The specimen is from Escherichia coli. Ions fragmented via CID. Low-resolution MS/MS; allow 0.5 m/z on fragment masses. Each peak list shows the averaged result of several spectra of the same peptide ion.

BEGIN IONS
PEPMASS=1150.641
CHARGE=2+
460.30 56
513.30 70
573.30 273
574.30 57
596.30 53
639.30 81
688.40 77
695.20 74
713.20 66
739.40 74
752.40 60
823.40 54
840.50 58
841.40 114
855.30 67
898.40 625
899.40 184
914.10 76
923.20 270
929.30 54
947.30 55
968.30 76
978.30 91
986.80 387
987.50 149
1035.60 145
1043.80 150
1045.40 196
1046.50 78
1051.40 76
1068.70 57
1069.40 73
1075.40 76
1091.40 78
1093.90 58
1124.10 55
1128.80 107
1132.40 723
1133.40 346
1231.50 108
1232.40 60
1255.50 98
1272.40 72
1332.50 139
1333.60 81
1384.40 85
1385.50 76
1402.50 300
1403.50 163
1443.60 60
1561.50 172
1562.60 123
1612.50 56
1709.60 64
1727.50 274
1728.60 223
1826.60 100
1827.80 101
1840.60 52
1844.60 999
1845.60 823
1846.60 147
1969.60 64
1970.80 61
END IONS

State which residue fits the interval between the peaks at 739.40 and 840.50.
For a gap of 101.10, the match is threonine (T), with residue mass 101.05.

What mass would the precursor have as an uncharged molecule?
2299.267 Da, from (m/z − 1.00728) × 2.

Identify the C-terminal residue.
Lysine, K.

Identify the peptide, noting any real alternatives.
ITLKPGETQTVSFPIDIEALK [very high]

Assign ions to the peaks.
y17: 1844.60
y17 iso1: 1845.60
y10: 1132.40
y8: 898.40
y18^2: 986.80
y10 iso1: 1133.40
b13: 1402.50
b16: 1727.50
y5: 573.30
y17^2: 923.20
b16 iso1: 1728.60
y9: 1045.40
y8 iso1: 899.40
y14: 1561.50
b13 iso1: 1403.50
y19^2: 1043.80
y12: 1332.50
y14 iso1: 1562.60
y11: 1231.50
y17-H2O: 1826.60
b12: 1255.50
b13-H2O: 1384.40
y12 iso1: 1333.60
y9 iso1: 1046.50
y6: 688.40
b10-H2O: 1051.40
b9: 968.30
b7: 739.40
b10: 1069.40
b16-H2O: 1709.60
y11 iso1: 1232.40
y13-NH3: 1443.60
b8: 840.50
y20^2: 1093.90
y5 iso1: 574.30
b15: 1612.50
y4: 460.30
b8-NH3: 823.40
b17: 1840.60

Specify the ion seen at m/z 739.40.
m/z 739.40 represents b7, namely the first 7 residues (ITLKPGE), charge 1+.

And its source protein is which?
Periplasmic beta-glucosidase (bglX, P33363), residues 711 to 731.